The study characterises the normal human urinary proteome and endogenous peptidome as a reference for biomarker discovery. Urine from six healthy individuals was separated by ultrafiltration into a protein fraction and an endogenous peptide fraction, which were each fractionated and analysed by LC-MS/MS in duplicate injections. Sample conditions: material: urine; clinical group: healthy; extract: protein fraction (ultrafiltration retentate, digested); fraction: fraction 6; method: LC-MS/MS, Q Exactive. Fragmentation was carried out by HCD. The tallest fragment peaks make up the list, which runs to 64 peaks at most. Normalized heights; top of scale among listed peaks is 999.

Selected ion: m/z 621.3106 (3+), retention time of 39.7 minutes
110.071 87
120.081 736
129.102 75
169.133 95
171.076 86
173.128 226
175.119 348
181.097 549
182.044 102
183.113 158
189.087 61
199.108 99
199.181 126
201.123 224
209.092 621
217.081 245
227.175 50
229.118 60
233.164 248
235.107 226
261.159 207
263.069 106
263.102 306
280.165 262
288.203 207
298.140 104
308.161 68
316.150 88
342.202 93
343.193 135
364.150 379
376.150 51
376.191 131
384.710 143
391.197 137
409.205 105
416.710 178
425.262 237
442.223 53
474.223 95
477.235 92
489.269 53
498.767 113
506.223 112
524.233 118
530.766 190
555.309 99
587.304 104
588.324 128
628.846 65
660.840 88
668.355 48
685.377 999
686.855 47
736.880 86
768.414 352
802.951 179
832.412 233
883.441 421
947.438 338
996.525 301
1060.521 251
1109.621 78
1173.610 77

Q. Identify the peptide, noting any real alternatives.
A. EPVTDFLLDM(+15.99)PYHIR (0.99)

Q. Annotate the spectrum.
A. 110.071 (Imm-H), 120.081 (Imm-F), 173.128 (int VT-CO), 175.119 (y1), 183.113 (int VT-H2O), 189.087 (int TD-CO), 199.108 (a2), 199.181 (int LL-CO), 201.123 (int VT), 209.092 (b2-H2O), 217.081 (int TD), 227.175 (int LL), 229.118 (int LD), 233.164 (int FL-CO), 235.107 (int DF-CO), 261.159 (int FL), 263.069 (int DM(+15.99)), 263.102 (int DF), 288.203 (y2), 298.140 (int VTD-H2O), 308.161 (b3-H2O), 316.150 (int VTD), 342.202 (int LLD), 343.193 (y5 2+), 364.150 (int TDF), 376.150 (int LDM(+15.99)), 384.710 (y6-CH4SO 2+), 409.205 (b4-H2O), 416.710 (y6 2+), 425.262 (y3), 442.223 (y7-CH4SO 2+), 474.223 (y7 2+), 477.235 (int TDFL), 489.269 (int DFLL), 498.767 (y8-CH4SO 2+), 524.233 (b5-H2O), 530.766 (y8 2+), 555.309 (y9-CH4SO 2+), 587.304 (y9 2+), 588.324 (y4), 628.846 (y10-CH4SO 2+), 660.840 (y10 2+), 668.355 (y5-NH3), 685.377 (y5), 768.414 (y6-CH4SO), 832.412 (y6), 883.441 (y7-CH4SO), 947.438 (y7), 996.525 (y8-CH4SO), 1060.521 (y8), 1173.610 (y9)

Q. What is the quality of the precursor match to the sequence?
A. +1.0 ppm, based on a calculated m/z of 621.3100.

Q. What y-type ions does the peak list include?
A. y1, y2, y3, y4, y5, y6, y7, y8, y9 and y10.

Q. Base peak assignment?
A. m/z 685.377 is labelled y5, which refers to the last 5 residues (PYHIR), charge 1+.